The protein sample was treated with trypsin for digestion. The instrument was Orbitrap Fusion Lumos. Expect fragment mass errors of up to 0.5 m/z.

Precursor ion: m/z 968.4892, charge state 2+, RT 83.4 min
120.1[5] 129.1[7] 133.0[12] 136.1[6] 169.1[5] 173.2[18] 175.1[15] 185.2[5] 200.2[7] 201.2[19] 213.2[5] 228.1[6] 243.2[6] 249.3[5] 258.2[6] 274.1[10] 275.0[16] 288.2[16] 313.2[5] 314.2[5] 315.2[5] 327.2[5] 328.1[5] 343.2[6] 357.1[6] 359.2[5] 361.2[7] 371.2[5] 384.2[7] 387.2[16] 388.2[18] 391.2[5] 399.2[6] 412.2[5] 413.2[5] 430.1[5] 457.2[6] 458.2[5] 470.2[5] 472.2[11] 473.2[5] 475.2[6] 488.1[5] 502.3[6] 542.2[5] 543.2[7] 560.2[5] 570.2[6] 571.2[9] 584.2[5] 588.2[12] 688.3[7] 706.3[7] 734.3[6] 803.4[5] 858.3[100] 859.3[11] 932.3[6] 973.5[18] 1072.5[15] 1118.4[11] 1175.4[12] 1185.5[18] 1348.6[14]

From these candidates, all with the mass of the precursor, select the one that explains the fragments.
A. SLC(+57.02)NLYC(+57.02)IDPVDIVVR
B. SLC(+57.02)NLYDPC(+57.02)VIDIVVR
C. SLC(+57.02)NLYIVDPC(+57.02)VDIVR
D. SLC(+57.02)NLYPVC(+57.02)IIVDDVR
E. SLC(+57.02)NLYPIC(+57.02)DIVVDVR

The answer is C, SLC(+57.02)NLYIVDPC(+57.02)VDIVR. b and y ions matched in the spectrum: 9 for A, 9 for B, 14 for C, 8 for D and 9 for E.

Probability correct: 99%
Fragment ions: Y immonium = 136.1; a(2) = 173.2; y(1) = 175.1; b(2) = 201.2; y(2) = 274.1; b(3)-H2O = 343.2; b(3) = 361.2; y(3) = 387.2; b(4)-H2O = 457.2; b(4) = 475.2; y(4) = 502.3; a(5) = 560.2; b(5)-H2O = 570.2; b(5)-NH3 = 571.2; b(5) = 588.2; b(6)-NH3 = 734.3; y(7) = 858.3; y(7) isotope = 859.3; y(8) = 973.5; y(9) = 1072.5; b(10) = 1175.4; y(10) = 1185.5; y(11) = 1348.6